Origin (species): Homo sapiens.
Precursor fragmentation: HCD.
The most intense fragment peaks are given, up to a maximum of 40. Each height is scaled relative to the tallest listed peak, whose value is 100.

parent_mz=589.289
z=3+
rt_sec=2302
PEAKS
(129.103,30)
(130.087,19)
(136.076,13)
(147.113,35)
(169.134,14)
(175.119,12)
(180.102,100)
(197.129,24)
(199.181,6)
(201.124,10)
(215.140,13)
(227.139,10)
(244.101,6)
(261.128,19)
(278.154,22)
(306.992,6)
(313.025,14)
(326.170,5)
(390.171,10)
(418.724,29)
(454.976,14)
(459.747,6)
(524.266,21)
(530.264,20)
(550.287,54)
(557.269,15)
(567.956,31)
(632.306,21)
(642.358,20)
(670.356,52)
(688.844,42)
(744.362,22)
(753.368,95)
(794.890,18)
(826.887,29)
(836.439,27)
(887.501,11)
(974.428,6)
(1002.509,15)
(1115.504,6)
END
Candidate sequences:
  LM(+15.99)ELTDEQRNELMK: 99%
PTMs: oxidation on M2
Calculated monoisotopic mass: 1764.8386 Da
Species: Homo sapiens
Observed mass: 1764.845 Da
Order not fixed by the main ion series: T5-D6, Q8-L12
Fragment assignments:
147.113 y1
278.154 y2
459.747 y7++
524.266 y8++
632.306 y10++
688.844 y11++
753.368 y12++
826.887 y13++
261.128 b2
390.171 b3
129.103 y1-H2O
130.087 y1-NH3
744.362 y12-H2O++
794.890 y13-CH4SO++
197.129 b2-CH4SO
326.170 b3-CH4SO
1115.504 b9-NH3
567.956 p-CH4SO+++